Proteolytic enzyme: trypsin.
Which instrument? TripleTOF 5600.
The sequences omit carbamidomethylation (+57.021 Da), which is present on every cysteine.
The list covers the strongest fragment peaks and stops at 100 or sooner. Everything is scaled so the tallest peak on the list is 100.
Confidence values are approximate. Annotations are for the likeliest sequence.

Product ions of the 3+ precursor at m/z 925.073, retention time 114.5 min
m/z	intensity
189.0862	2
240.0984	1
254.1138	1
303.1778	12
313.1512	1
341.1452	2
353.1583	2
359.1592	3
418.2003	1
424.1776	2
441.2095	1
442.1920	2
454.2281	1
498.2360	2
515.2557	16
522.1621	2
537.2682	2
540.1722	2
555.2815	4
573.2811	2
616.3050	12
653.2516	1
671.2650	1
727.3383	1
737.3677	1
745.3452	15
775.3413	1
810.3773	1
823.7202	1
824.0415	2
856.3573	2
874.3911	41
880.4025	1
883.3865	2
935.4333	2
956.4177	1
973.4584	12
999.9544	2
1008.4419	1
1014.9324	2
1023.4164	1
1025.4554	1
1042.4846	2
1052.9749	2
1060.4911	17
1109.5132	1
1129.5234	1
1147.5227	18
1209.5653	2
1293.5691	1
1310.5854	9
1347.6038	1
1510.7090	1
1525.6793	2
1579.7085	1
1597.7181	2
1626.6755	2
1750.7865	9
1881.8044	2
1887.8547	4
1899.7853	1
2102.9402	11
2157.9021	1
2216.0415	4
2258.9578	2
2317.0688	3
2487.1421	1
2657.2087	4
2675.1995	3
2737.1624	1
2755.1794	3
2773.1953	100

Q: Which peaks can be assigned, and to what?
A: 189.0862 b2, 303.1778 y3, 313.1512 internal PQS, 341.1452 internal PDGA, 353.1583 internal SQH, 359.1592 b4-H3PO4, 418.2003 y4, 441.2095 internal PQSQ, 498.2360 y5-NH3, 515.2557 y5, 540.1722 b5-H2O, 573.2811 b6-H3PO4, 616.3050 y6, 653.2516 b6-H2O, 671.2650 b6, 727.3383 y7-H2O, 745.3452 y7, 874.3911 y8, 973.4584 y9, 999.9544 y18-NH3++, 1014.9324 b18++, 1023.4164 b9, 1042.4846 y10-H2O, 1060.4911 y10, 1129.5234 y11-H2O, 1147.5227 y11, 1209.5653 y22++, 1293.5691 y12-NH3, 1310.5854 y12, 1525.6793 y14, 1626.6755 b14, 1750.7865 y16, 1881.8044 b17-H2O, 1887.8547 y17, 2102.9402 y19, 2157.9021 b19, 2216.0415 y20, 2258.9578 b20, 2317.0688 y21, 2487.1421 y23-H3PO4, 2773.1953 precursor

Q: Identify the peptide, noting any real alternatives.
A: TSS[+79.9663]TTLSQHPQSQYSSVEETPDGAR
Confidence: 85%
Could also be: TS[+79.9663]STTLSQHPQSQYSSVEETPDGAR, 5%
Localization is not certain.

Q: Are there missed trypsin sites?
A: None present.